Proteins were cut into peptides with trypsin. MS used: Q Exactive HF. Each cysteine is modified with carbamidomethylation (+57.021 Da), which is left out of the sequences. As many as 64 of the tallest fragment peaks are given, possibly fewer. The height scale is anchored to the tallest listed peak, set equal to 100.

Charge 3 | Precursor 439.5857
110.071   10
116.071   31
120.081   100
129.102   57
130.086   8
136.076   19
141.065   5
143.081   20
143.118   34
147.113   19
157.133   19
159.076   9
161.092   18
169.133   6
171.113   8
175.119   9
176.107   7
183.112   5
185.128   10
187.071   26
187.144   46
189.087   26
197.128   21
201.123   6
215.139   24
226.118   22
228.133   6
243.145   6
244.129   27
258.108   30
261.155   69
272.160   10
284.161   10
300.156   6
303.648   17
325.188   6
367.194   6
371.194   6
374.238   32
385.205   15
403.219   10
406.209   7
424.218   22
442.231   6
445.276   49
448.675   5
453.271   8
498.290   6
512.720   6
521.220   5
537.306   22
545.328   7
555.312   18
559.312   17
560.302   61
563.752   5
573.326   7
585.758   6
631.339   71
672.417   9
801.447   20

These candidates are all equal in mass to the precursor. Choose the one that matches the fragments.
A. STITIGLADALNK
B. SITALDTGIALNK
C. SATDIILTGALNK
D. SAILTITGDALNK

A

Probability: 99%
Assignments: y_1-H2O (129.10) | y_1-NH3 (130.09) | y_1 (147.11) | a_2 (161.09) | b_2 (189.09) | y_2-H2O (243.15) | y_2-NH3 (244.13) | int(ADA) (258.11) | y_2 (261.16) | int(TIG) (272.16) | b_3-H2O (284.16) | int(LAD) (300.16) | int(LADA) (371.19) | y_3 (374.24) | b_4-H2O (385.21) | b_4 (403.22) | y_4 (445.28) | b_5-H2O (498.29) | a_6 (545.33) | b_6-H2O (555.31) | y_5 (560.30) | b_6 (573.33) | y_6 (631.34) | y_8 (801.45)